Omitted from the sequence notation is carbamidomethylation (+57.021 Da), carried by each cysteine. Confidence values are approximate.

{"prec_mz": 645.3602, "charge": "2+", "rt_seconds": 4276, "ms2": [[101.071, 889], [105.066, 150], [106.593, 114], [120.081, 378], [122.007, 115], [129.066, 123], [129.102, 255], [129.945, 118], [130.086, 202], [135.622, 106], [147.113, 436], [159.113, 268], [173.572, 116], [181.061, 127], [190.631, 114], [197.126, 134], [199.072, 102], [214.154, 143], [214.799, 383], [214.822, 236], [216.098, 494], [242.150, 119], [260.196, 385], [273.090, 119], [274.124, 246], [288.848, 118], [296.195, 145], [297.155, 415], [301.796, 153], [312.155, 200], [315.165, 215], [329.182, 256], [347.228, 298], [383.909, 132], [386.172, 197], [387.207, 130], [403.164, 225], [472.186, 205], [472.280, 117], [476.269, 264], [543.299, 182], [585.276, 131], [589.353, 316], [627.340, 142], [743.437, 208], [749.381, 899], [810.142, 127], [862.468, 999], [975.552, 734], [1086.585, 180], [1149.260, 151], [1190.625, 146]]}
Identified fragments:
* 147.113 = y1
* 260.196 = y2
* 347.228 = y3
* 476.269 = y4
* 589.353 = y5
* 749.381 = y6
* 862.468 = y7
* 975.552 = y8
* 315.165 = b3
* 129.102 = y1-H2O
* 130.086 = y1-NH3
* 1086.585 = y9-NH3
* 543.299 = y9-H2O++
* 297.155 = b3-H2O
* 159.113 = a2
* 214.154 = QL-CO internal
* 216.098 = SQ internal
* 242.150 = QL internal
* 274.124 = LC internal
* 329.182 = SQL internal
* 387.207 = LLC internal
* 403.164 = CLE internal
* 101.071 = imm. Q
Likeliest peptide: VSQLLCLESIK
Reliability: confident, 99%
Modified residues: only the fixed ones
Formula: C56H100N14O18S
Calculated mass: 1288.7061 Da
Share of listed intensity explained: 65%
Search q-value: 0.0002
Protein: ADP-ribosylation factor-like protein 6 (Arl6, O88848)
Residues whose order the peaks leave open: V1-Q3

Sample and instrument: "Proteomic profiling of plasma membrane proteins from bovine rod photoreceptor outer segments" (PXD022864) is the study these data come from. Organisms in this study: Bos taurus and Mus musculus. Sample details: material: retina serial section; section number: 4. Proteolytic enzyme: trypsin. Fragment spectra were generated by HCD and measured on Q Exactive HF.